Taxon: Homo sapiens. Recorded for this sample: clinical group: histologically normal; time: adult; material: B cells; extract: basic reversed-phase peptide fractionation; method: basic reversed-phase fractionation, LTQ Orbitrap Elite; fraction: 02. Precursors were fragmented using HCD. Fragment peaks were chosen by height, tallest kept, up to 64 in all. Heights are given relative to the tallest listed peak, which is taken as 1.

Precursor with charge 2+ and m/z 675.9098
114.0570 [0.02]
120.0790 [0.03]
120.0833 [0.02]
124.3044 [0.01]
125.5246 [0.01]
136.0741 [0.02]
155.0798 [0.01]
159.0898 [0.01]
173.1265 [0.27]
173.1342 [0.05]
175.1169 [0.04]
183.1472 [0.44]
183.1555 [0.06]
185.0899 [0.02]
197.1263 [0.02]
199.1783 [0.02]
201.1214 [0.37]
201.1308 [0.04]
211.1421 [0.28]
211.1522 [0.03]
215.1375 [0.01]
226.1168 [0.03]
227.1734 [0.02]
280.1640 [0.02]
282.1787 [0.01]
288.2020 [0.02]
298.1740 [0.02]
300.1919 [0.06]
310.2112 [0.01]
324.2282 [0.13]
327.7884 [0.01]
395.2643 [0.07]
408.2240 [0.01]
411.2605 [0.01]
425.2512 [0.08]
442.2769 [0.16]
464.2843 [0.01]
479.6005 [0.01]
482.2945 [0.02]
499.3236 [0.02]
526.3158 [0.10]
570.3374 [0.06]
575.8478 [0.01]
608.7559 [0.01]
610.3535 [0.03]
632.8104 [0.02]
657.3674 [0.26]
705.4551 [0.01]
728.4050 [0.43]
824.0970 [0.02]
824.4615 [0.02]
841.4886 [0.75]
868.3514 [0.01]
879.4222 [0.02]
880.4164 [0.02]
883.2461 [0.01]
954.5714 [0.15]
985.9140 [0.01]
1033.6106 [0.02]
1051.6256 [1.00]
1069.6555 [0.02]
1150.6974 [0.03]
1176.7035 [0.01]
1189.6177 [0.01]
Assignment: SLVPILASQPGIR
ID confidence: very high, 99%
Modified residues: none
Monoisotopic mass: 1349.8031 Da
Matched intensity: 89%
Source protein: Aldehyde dehydrogenase family 16 member A1 (ALDH16A1, Q8IZ83)
Position in protein: 232-244
Fragment matches:
114.0570 [0.02] "none"
120.0790 [0.03] "none"
120.0833 [0.02] "none"
124.3044 [0.01] "none"
125.5246 [0.01] "none"
136.0741 [0.02] "none"
155.0798 [0.01] "internal-PG"
159.0898 [0.01] "none"
173.1265 [0.27] "a2"
173.1342 [0.05] "none"
175.1169 [0.04] "y1"
183.1472 [0.44] "internal-PI-CO"
183.1555 [0.06] "none"
185.0899 [0.02] "none"
197.1263 [0.02] "internal-VP"
199.1783 [0.02] "internal-IL-CO"
201.1214 [0.37] "b2"
201.1308 [0.04] "none"
211.1421 [0.28] "internal-PI"
211.1522 [0.03] "none"
215.1375 [0.01] "none"
226.1168 [0.03] "internal-QP"
227.1734 [0.02] "internal-IL"
280.1640 [0.02] "none"
282.1787 [0.01] "b3-H2O"
288.2020 [0.02] "y2"
298.1740 [0.02] "none"
300.1919 [0.06] "b3"
310.2112 [0.01] "internal-LVP"
324.2282 [0.13] "internal-PIL"
327.7884 [0.01] "none"
395.2643 [0.07] "internal-PILA"
408.2240 [0.01] "none"
411.2605 [0.01] "none"
425.2512 [0.08] "y4-NH3"
442.2769 [0.16] "y4"
464.2843 [0.01] "none"
479.6005 [0.01] "none"
482.2945 [0.02] "internal-PILAS"
499.3236 [0.02] "none"
526.3158 [0.10] "y10++"
570.3374 [0.06] "y5"
575.8478 [0.01] "y11++"
608.7559 [0.01] "none"
610.3535 [0.03] "internal-PILASQ"
632.8104 [0.02] "none"
657.3674 [0.26] "y6"
705.4551 [0.01] "none"
728.4050 [0.43] "y7"
824.0970 [0.02] "none"
824.4615 [0.02] "y8-NH3"
841.4886 [0.75] "y8"
868.3514 [0.01] "none"
879.4222 [0.02] "none"
880.4164 [0.02] "none"
883.2461 [0.01] "none"
954.5714 [0.15] "y9"
985.9140 [0.01] "none"
1033.6106 [0.02] "y10-H2O"
1051.6256 [1.00] "y10"
1069.6555 [0.02] "none"
1150.6974 [0.03] "y11"
1176.7035 [0.01] "b12"
1189.6177 [0.01] "none"